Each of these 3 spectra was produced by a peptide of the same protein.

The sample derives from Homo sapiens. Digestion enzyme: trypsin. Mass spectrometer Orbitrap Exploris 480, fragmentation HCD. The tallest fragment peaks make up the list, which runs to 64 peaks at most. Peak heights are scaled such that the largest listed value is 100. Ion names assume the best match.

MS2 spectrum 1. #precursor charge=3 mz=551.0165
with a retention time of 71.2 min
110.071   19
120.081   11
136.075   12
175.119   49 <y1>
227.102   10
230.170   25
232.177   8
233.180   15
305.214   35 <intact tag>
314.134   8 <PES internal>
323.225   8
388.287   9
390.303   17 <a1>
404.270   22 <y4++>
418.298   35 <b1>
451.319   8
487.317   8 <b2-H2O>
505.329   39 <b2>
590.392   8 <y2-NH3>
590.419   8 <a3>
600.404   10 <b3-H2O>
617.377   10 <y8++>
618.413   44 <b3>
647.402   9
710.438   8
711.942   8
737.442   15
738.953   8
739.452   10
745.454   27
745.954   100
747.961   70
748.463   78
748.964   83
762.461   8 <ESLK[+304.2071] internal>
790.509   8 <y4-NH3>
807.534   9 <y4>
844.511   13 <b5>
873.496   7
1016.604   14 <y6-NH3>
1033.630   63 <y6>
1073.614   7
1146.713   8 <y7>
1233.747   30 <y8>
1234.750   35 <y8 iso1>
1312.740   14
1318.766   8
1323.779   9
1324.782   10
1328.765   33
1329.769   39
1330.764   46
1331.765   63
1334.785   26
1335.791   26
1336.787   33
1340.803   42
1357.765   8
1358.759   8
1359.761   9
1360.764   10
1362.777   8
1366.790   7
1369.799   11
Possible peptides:
1) [+304.2071]-ISLPESLK[+304.2071]R - 98%

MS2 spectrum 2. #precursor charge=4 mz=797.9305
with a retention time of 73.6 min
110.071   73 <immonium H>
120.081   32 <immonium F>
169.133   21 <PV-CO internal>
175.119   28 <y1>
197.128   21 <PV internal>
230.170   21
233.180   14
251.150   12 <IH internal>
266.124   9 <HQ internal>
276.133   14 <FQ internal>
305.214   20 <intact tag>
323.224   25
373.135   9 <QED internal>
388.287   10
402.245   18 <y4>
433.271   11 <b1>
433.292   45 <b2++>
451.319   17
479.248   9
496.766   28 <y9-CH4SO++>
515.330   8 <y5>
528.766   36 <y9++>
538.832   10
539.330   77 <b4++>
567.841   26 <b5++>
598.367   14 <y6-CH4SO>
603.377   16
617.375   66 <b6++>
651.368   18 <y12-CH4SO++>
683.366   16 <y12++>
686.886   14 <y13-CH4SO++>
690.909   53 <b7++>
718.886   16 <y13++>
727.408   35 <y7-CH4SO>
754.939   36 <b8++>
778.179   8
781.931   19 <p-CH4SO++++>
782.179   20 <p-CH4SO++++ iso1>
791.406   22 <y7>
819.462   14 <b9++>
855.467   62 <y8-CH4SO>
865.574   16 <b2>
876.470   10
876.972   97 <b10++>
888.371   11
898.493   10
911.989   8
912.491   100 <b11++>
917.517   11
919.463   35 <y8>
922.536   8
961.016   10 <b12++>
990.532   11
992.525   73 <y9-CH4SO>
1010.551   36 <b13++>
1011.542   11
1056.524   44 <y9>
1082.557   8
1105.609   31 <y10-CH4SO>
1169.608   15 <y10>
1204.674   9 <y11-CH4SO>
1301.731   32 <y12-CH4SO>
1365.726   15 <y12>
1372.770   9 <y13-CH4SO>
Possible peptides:
1) [+304.2071]-QK[+304.2071]PDGVFQEDAPVIHQEM[+15.9949]IGGLR - 99%

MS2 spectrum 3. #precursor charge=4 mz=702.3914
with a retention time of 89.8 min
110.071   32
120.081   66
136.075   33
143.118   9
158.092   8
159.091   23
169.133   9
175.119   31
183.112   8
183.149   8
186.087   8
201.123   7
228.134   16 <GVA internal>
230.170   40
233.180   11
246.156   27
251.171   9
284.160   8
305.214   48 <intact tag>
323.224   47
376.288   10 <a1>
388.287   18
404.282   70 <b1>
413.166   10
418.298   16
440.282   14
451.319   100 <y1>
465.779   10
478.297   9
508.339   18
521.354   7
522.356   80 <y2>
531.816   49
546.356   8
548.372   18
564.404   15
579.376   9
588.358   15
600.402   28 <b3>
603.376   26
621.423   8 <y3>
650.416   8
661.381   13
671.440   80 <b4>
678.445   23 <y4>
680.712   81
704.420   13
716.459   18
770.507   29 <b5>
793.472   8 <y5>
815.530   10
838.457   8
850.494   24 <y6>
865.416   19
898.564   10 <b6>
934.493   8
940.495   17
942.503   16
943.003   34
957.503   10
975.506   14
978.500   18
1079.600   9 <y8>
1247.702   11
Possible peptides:
1) [+304.2071]-VPVAVQGEDTVQSLTQGDGVAK[+304.2071] - 99%

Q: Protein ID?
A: Complement C3 (C3, P01024).